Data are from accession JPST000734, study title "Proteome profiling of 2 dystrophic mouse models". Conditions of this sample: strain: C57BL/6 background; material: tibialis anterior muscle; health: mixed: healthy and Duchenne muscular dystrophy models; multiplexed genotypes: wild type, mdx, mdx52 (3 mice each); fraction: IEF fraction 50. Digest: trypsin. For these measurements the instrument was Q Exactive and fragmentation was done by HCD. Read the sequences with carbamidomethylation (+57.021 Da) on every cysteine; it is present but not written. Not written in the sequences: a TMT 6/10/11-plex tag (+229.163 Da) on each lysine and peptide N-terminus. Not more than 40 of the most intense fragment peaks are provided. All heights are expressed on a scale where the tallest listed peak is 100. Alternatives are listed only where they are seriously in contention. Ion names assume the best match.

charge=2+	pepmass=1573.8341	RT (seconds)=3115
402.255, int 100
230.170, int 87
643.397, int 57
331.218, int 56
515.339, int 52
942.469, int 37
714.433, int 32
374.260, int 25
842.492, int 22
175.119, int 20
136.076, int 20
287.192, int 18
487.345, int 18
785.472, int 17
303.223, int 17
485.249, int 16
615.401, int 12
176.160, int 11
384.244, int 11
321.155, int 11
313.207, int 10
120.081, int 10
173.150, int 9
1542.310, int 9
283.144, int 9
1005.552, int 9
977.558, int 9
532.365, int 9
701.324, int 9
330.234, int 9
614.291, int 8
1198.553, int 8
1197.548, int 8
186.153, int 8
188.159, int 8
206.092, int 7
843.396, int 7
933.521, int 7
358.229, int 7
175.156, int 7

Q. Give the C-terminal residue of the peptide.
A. The residue is arginine (R).

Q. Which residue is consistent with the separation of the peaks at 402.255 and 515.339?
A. The residue mass of leucine or isoleucine (L/I) is 113.084, which matches the gap of 113.084.

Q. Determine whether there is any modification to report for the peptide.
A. Yes, the following: oxidation on M16.

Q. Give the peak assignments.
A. 175.119 [y1 +R], 485.249 [y3 +FY], 614.291 [y4 +E], 701.324 [y5 +S], 843.396 [y7 +AA], 942.469 [y8 +V], 331.218 [b1 +T], 402.255 [b2 +A], 515.339 [b3 +I], 643.397 [b4 +Q], 714.433 [b5 +A], 785.472 [b6 +A], 842.492 [b7 +G], 1005.552 [b8 +Y], 321.155 [y2-NH3], 1197.548 [y11-CH4SO], 384.244 [b2-H2O], 303.223 [a1], 374.260 [a2], 487.345 [a3], 615.401 [a4], 977.558 [a8], 120.081 [F immonium], 136.076 [Y immonium], 230.170 [cleaved tag], 1198.553 [y11-CH4SO iso1]

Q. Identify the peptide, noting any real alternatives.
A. TAIQAAGYPDKVVIGM(ox)DVAASEFYR, probability 99%

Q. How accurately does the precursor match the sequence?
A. theoretical_mz=1573.8335; error=+0.4 ppm.

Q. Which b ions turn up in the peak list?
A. b1, b2, b3, b4, b5, b6, b7 and b8.

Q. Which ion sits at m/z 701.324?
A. The peak at m/z 701.324 is y5: the last 5 residues (SEFYR), charge 1+.

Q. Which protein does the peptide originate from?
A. Beta-enolase (Eno3, P21550), residues 229 to 253.